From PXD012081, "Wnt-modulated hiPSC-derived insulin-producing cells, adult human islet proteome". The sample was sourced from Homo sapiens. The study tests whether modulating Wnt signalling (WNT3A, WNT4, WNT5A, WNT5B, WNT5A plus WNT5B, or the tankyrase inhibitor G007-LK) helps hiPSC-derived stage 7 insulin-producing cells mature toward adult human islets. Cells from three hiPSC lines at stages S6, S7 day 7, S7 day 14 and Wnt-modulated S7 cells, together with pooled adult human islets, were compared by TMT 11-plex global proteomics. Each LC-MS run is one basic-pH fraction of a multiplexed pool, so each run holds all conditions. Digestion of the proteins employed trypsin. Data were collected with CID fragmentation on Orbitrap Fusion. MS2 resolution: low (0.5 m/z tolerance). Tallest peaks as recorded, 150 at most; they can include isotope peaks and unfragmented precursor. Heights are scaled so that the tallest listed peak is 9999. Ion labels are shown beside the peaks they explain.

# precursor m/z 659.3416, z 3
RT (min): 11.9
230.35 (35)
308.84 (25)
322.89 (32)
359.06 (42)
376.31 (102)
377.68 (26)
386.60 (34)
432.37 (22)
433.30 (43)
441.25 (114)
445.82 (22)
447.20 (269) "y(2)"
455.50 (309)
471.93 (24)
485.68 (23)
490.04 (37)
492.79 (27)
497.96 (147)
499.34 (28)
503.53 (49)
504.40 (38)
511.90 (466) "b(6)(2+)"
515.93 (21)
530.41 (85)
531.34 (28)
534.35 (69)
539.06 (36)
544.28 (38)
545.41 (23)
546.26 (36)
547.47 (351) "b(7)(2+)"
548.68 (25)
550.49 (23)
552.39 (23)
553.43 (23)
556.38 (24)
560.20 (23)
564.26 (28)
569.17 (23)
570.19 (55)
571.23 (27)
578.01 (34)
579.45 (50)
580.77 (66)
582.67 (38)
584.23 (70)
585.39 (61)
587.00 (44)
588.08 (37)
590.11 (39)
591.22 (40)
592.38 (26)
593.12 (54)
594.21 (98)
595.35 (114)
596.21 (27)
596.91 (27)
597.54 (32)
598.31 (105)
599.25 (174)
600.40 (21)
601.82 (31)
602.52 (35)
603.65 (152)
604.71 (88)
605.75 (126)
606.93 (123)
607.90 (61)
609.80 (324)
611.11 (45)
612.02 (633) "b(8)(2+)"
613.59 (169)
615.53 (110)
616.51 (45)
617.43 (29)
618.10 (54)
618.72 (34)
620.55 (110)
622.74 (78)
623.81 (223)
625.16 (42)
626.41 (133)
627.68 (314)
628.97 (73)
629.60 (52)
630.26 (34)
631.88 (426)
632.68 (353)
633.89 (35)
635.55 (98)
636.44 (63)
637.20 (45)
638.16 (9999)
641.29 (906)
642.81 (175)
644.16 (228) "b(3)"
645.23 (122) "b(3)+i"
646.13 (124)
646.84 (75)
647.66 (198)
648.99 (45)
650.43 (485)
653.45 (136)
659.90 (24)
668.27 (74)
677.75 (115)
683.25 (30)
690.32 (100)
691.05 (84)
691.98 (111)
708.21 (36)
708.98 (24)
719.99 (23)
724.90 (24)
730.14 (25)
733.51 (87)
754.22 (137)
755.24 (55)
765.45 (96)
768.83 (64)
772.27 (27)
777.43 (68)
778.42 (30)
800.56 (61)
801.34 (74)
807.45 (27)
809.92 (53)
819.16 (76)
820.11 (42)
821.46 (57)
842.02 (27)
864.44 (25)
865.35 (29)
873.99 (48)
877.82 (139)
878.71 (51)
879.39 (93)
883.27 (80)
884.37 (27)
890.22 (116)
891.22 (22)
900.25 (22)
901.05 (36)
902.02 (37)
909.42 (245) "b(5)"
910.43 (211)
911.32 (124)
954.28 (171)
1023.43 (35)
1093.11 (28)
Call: (+229.16)-EREQHIAEC(+57.02)M(+15.99)AK(+229.16) - 0.99
Modified residues: a TMT 6/10/11-plex tag on the N-terminus, carbamidomethylation on C9, oxidation on M10 and a TMT 6/10/11-plex tag on K12
Calculated monoisotopic mass: 1975.0021 Da
Mass error: +0.4 ppm
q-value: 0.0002
Stretches of unproven order: E1-E3, Q4-H5, C9-M10, A11-K12